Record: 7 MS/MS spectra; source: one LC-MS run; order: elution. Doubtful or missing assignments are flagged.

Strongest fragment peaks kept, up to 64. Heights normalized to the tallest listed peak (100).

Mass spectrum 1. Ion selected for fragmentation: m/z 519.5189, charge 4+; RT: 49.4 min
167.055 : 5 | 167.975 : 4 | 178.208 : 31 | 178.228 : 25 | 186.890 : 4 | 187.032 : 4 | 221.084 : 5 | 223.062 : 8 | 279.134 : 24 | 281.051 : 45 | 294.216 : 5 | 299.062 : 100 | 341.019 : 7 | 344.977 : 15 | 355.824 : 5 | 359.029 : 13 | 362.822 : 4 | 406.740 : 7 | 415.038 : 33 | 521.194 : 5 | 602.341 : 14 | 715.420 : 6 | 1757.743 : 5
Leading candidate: LNEAKEEFTSGGPLGQK[+114.0429]R [60%]; alternatively another sequence or form [40%]
Matched peaks:
167.055 : 5 [unassigned] | 167.975 : 4 [unassigned] | 178.208 : 31 [unassigned] | 178.228 : 25 [unassigned] | 186.890 : 4 [unassigned] | 187.032 : 4 [unassigned] | 221.084 : 5 [unassigned] | 223.062 : 8 [unassigned] | 279.134 : 24 [unassigned] | 281.051 : 45 [unassigned] | 294.216 : 5 [unassigned] | 299.062 : 100 [unassigned] | 341.019 : 7 [unassigned] | 344.977 : 15 [unassigned] | 355.824 : 5 [unassigned] | 359.029 : 13 [unassigned] | 362.822 : 4 [unassigned] | 406.740 : 7 [y6(2+)] | 415.038 : 33 [unassigned] | 521.194 : 5 [unassigned] | 602.341 : 14 [y4] | 715.420 : 6 [y5] | 1757.743 : 5 [unassigned]

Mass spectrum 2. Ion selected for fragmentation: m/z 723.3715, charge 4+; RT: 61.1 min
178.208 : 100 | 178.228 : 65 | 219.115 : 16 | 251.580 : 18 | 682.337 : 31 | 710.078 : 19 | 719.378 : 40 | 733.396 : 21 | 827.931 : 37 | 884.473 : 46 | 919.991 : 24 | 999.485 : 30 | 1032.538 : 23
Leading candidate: MSHGVGLQQNALK[+114.0429]SSPHASLGGFPVEK [55%]; alternatively another sequence or form [45%]
Matched peaks:
178.208 : 100 [unassigned] | 178.228 : 65 [unassigned] | 219.115 : 16 [unassigned] | 251.580 : 18 [unassigned] | 682.337 : 31 [b7] | 710.078 : 19 [unassigned] | 719.378 : 40 [unassigned] | 733.396 : 21 [unassigned] | 827.931 : 37 [y15(2+)] | 884.473 : 46 [y16(2+)] | 919.991 : 24 [y17(2+)] | 999.485 : 30 [unassigned] | 1032.538 : 23 [y19-NH3(2+)]

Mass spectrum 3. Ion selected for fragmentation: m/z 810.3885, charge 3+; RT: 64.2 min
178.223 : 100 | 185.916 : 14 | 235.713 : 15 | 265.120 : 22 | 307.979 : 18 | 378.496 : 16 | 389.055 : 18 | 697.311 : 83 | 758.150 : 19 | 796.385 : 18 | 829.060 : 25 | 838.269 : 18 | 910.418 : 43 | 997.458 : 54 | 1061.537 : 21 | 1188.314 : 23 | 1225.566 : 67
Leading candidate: EYQK[+114.0429]ISNQVDLSNVC[+57.0215]AQYR [90%]
Matched peaks:
178.223 : 100 [unassigned] | 185.916 : 14 [unassigned] | 235.713 : 15 [unassigned] | 265.120 : 22 [a2] | 307.979 : 18 [unassigned] | 378.496 : 16 [unassigned] | 389.055 : 18 [unassigned] | 697.311 : 83 [y5] | 758.150 : 19 [unassigned] | 796.385 : 18 [y6] | 829.060 : 25 [unassigned] | 838.269 : 18 [unassigned] | 910.418 : 43 [y7] | 997.458 : 54 [y8] | 1061.537 : 21 [unassigned] | 1188.314 : 23 [unassigned] | 1225.566 : 67 [y10]

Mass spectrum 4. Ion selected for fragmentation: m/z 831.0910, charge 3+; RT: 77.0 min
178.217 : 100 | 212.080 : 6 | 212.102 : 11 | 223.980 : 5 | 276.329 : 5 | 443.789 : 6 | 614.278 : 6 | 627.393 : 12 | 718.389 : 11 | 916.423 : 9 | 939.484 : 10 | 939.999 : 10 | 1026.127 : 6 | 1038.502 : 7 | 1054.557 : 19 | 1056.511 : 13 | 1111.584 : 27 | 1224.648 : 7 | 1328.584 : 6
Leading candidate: SPSLDNPTPFPNLGPSENPLK[+114.0429]R [90%]
Matched peaks:
178.217 : 100 [unassigned] | 212.080 : 6 [unassigned] | 212.102 : 11 [internal NP] | 223.980 : 5 [unassigned] | 276.329 : 5 [unassigned] | 443.789 : 6 [unassigned] | 614.278 : 6 [b6] | 627.393 : 12 [y4] | 718.389 : 11 [y12(2+)] | 916.423 : 9 [unassigned] | 939.484 : 10 [y16(2+)] | 939.999 : 10 [unassigned] | 1026.127 : 6 [unassigned] | 1038.502 : 7 [b10-H2O] | 1054.557 : 19 [y8] | 1056.511 : 13 [b10] | 1111.584 : 27 [y9] | 1224.648 : 7 [y10] | 1328.584 : 6 [unassigned]

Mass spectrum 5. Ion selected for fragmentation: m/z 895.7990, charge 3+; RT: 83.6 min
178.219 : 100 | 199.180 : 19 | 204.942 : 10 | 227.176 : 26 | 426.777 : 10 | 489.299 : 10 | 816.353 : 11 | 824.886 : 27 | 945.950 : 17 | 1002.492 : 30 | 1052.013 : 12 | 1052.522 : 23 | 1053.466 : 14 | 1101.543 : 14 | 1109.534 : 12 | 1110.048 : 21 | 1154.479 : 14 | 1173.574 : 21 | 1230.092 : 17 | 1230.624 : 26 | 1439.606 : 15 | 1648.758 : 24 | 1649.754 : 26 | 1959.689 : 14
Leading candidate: ILLENVLK[+114.0429]PLHFTYNSC[+57.0215]PEGAR [90%]
Matched peaks:
178.219 : 100 [unassigned] | 199.180 : 19 [a2] | 204.942 : 10 [unassigned] | 227.176 : 26 [b2] | 426.777 : 10 [unassigned] | 489.299 : 10 [unassigned] | 816.353 : 11 [y14-NH3(2+)] | 824.886 : 27 [y14(2+)] | 945.950 : 17 [y15(2+)] | 1002.492 : 30 [y16(2+)] | 1052.013 : 12 [y17(2+)] | 1052.522 : 23 [y17(2+) iso1] | 1053.466 : 14 [unassigned] | 1101.543 : 14 [unassigned] | 1109.534 : 12 [unassigned] | 1110.048 : 21 [unassigned] | 1154.479 : 14 [y10] | 1173.574 : 21 [y19(2+)] | 1230.092 : 17 [y20(2+)] | 1230.624 : 26 [unassigned] | 1439.606 : 15 [unassigned] | 1648.758 : 24 [y14] | 1649.754 : 26 [y14 iso1] | 1959.689 : 14 [unassigned]

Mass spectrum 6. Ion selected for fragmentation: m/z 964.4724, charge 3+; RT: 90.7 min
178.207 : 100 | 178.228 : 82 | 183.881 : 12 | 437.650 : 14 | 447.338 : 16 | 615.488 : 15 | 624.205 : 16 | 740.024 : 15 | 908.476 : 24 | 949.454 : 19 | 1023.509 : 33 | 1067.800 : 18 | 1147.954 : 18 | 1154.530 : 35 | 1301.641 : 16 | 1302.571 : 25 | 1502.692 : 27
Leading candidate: [-17.0265]-QAGVYHPNVK[+114.0429]VVSNFMDFDETGVLK [60%]; alternatively another sequence or form [40%]
Matched peaks:
178.207 : 100 [unassigned] | 178.228 : 82 [unassigned] | 183.881 : 12 [unassigned] | 437.650 : 14 [unassigned] | 447.338 : 16 [unassigned] | 615.488 : 15 [unassigned] | 624.205 : 16 [unassigned] | 740.024 : 15 [unassigned] | 908.476 : 24 [y8] | 949.454 : 19 [b9] | 1023.509 : 33 [y9] | 1067.800 : 18 [unassigned] | 1147.954 : 18 [unassigned] | 1154.530 : 35 [y10] | 1301.641 : 16 [unassigned] | 1302.571 : 25 [unassigned] | 1502.692 : 27 [y13]

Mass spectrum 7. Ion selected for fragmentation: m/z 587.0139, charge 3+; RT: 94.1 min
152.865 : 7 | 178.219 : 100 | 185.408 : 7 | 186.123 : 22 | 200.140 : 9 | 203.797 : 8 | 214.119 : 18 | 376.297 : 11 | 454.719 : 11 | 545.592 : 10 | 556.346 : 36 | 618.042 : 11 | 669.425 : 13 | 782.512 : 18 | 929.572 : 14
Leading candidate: NVNIFK[+114.0429]FIIPNVVK [90%]
Matched peaks:
152.865 : 7 [unassigned] | 178.219 : 100 [unassigned] | 185.408 : 7 [unassigned] | 186.123 : 22 [a2] | 200.140 : 9 [unassigned] | 203.797 : 8 [unassigned] | 214.119 : 18 [b2] | 376.297 : 11 [unassigned] | 454.719 : 11 [unassigned] | 545.592 : 10 [unassigned] | 556.346 : 36 [y5] | 618.042 : 11 [unassigned] | 669.425 : 13 [y6] | 782.512 : 18 [y7] | 929.572 : 14 [y8]

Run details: This sample is of Homo sapiens origin. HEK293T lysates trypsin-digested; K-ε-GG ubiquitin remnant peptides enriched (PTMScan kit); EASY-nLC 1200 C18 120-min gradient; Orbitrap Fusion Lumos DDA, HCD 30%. Sample details: strain: HEK293T; material: cells; genotype: mysterin RING finger and ATPase mutant (H4014N/K2426A/K2775A) overexpression; extract: K-ε-GG ubiquitin remnant peptide enrichment. Proteins were cut into peptides with trypsin. Which instrument and fragmentation? Orbitrap Fusion Lumos and HCD.